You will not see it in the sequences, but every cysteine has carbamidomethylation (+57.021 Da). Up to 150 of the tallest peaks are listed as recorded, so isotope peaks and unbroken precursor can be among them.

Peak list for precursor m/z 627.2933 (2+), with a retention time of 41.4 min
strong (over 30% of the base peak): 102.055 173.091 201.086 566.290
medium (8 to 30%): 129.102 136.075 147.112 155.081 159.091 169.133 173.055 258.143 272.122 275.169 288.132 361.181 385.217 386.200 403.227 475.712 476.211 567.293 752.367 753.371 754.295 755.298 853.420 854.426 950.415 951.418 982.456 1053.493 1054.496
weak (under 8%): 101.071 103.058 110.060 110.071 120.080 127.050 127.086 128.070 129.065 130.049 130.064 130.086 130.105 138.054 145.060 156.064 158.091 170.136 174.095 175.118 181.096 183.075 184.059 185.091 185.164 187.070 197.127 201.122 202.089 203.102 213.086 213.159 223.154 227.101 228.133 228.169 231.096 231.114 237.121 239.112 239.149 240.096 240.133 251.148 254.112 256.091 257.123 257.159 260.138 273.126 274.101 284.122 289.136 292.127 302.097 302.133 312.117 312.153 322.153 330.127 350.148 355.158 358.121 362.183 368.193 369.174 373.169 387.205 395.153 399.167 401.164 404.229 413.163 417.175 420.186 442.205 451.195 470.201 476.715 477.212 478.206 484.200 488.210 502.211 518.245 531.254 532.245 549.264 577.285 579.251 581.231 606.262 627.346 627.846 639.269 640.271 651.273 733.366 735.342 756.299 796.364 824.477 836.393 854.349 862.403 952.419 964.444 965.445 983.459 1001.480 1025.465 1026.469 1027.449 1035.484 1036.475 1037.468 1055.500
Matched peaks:
  101.071 immonium Q
  102.055 immonium E
  103.058 immonium E iso1
  129.102 y1-H2O+
  130.086 y1-NH3+
  136.075 immonium Y
  147.112 y1+
  159.091 immonium W
  173.091 a2+
  174.095 a2+ iso1
  183.075 b2-H2O+
  201.086 b2+
  202.089 b2+ iso1
  203.102 int. ET-CO
  213.086 int. ET-H2O
  231.096 int. ET
  254.112 b3-H2O+
  257.123 int. QQ
  257.159 y2-H2O+
  258.143 y2-NH3+
  260.138 int. TW-CO
  272.122 b3+
  273.126 b3+ iso1
  275.169 y2+
  284.122 int. AET-H2O
  288.132 int. TW
  289.136 int. TW iso1
  292.127 int. YQ
  302.133 int. AET
  312.117 int. EAE-H2O
  322.153 int. WY-CO
  330.127 int. EAE
  350.148 int. WY
  373.169 a4+
  385.217 y3-H2O+
  386.200 y3-NH3+
  387.205 y3-NH3+ iso1
  399.167 int. ETW-H2O
  401.164 b4+
  403.227 y3+
  404.229 y3+ iso1
  417.175 int. ETW
  420.186 int. YQQ
  451.195 int. TWY
  478.206 int. WYQ
  484.200 b5-H2O+
  488.210 int. AETW
  502.211 b5+
  518.245 y8-H2O++
  549.264 y4-NH3+
  566.290 y4+
  567.293 y4+ iso1
  579.251 int. TWYQ
  606.262 int. WYQQ
  735.342 y5-NH3+
  752.367 y5+
  753.371 y5+ iso1
  836.393 y6-NH3+
  853.420 y6+
  854.426 y6+ iso1
  964.444 y7-H2O+
  965.445 y7-H2O+ iso1
  982.456 y7+
  983.459 y7+ iso1
  1035.484 y8-H2O+
  1036.475 y8-NH3+
  1053.493 y8+
  1054.496 y8+ iso1
  1055.500 y8+ iso2
Call: AEAETWYQQK, high, 99%
Modified residues: none
Backbone bonds with an ion: 8 of 9
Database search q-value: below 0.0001
Protein match: Keratin 5 (LOC115584555, A0A671UA90)
Residues: 343-352
Observed mass: 1252.572 Da
Order not fixed by the main ion series: A1-E2

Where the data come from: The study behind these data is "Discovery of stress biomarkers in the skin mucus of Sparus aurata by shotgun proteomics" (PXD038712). Organism(s): Sparus aurata. The sample: material: skin mucus; treatment: hypoxia. Digested with trypsin. The measurements were made on Q Exactive.